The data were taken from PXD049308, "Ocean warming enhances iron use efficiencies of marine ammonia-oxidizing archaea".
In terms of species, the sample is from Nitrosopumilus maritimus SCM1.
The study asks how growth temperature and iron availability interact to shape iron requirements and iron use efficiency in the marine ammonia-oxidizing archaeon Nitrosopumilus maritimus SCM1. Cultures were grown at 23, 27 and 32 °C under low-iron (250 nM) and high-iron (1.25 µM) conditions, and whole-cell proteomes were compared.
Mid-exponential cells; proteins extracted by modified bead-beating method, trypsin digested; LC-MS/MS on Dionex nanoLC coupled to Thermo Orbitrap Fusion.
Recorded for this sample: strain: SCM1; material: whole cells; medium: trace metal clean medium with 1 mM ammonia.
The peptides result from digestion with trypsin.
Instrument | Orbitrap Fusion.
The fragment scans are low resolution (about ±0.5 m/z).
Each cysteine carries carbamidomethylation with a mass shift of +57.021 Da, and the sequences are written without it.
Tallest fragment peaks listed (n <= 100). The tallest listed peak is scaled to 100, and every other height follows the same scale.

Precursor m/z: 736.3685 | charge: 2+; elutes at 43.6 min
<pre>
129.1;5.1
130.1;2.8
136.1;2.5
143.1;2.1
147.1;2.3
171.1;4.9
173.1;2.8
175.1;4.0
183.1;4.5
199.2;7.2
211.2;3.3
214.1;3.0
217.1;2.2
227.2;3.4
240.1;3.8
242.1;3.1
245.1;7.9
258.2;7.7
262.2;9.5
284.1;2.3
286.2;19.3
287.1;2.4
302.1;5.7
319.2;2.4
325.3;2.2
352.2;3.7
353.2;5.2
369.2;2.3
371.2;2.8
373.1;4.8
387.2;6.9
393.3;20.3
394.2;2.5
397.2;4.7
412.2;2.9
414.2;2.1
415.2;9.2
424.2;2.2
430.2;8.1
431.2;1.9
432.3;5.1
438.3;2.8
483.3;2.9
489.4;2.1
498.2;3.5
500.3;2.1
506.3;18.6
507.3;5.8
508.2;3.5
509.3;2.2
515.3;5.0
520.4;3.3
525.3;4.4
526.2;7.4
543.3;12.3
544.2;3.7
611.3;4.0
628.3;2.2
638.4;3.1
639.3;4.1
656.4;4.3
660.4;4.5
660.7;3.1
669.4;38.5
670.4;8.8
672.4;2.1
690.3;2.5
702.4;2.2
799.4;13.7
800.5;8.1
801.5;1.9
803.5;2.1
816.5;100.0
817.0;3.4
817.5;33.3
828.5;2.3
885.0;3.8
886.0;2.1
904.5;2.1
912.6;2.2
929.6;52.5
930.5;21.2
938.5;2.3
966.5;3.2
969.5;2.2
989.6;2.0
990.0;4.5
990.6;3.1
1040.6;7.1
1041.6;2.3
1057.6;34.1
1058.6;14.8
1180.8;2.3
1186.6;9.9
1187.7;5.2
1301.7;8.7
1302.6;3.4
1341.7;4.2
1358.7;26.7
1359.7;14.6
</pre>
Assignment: IGDEQIFYLMSR [0.99]
Calculated monoisotopic mass: 1470.7177 Da | Mass error: +3.2 ppm | Bond coverage: 11 of 11 | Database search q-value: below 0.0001 | Protein: FeS assembly protein SufB (Nmar_0495, A9A1A5) | Protein positions: 411-422
What each peak is: 816.5 y6; 929.6 y7; 669.4 y5; 1057.6 y8; 1358.7 y11; 930.5 y7 isotope; 393.3 y3; 286.2 b3; 506.3 y4; 1058.6 y8 isotope; 1359.7 y11 isotope; 799.4 y6-NH3; 543.3 b5; 1186.6 y9; 262.2 y2; 415.2 b4; 670.4 y5 isotope; 1301.7 y10; 800.5 y6-NH3 isotope; 258.2 a3; 526.2 b5-NH3; 1040.6 y8-NH3; 387.2 a4; 507.3 y4 isotope; 1187.7 y9 isotope; 515.3 a5; 171.1 b2; 397.2 b4-H2O; 525.3 b5-H2O; 656.4 b6; 1341.7 y11-NH3; 639.3 b6-NH3; 175.1 y1; 544.2 b5 isotope; 1302.6 y10 isotope; 966.5 b8; 638.4 b6-H2O; 136.1 Imm-Y; 394.2 y3 isotope; 938.5 a8; 1041.6 y8-NH3 isotope; 912.6 y7-NH3; 489.4 y4-NH3; 803.5 b7